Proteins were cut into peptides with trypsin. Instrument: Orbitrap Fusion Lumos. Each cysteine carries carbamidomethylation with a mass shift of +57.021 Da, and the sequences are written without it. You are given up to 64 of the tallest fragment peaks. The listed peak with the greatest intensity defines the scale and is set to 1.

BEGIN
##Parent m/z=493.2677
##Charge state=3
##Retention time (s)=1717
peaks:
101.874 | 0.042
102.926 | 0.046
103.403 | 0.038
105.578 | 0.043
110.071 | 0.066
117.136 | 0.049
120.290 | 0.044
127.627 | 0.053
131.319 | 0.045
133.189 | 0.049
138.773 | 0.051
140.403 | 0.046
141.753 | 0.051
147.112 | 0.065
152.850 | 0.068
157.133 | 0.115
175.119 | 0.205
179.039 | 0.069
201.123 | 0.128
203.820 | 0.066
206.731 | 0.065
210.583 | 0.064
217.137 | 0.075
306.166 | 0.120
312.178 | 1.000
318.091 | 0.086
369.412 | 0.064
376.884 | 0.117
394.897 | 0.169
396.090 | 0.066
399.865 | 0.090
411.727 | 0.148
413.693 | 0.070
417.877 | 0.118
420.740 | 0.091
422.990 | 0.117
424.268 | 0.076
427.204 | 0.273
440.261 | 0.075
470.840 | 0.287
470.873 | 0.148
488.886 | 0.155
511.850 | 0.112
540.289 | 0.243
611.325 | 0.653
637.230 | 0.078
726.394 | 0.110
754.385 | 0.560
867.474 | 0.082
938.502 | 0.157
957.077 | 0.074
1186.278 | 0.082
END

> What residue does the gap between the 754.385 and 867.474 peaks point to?
Gap 113.089: leucine or isoleucine (L/I), residue mass 113.084.

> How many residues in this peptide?
The peptide has 13 residues.

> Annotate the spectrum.
110.07 imm(H) | 175.12 y1 | 201.12 a2 | 306.17 y5++ | 312.18 y2 | 427.20 y3 | 540.29 y4 | 611.33 y5 | 754.39 b7 | 867.47 b8 | 938.50 b9

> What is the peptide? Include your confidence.
DIRTPNGLAIDHR
Confidence in the match: near certain

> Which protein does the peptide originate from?
Prolow-density lipoprotein receptor-related protein 1 (LRP1, Q07954), residues 2375 to 2387.

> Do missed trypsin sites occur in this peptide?
Cleavage was missed after R3, for a total of 1.

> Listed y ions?
y1, y2, y3, y4 and y5.

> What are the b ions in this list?
b7, b8 and b9.